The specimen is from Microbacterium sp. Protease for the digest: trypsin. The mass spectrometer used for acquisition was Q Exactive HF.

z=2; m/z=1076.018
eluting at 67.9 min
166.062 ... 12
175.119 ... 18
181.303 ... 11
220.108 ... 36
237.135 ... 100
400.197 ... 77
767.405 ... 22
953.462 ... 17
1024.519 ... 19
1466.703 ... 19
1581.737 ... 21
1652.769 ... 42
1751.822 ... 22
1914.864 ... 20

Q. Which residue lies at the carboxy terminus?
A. Arginine (R).

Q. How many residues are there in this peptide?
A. Length: 19 residues.

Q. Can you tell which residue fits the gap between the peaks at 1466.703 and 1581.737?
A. Measured gap 115.034 versus residue mass 115.027: a match to aspartate (D).

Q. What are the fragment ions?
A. 175.119 [y_1], 767.405 [y_7], 953.462 [y_9], 1024.519 [y_10], 1466.703 [y_13], 1581.737 [y_14], 1652.769 [y_15], 1751.822 [y_16], 237.135 [b_2], 400.197 [b_3]

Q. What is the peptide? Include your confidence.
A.
1) VHYVADWQQAADYTASVAR (99%)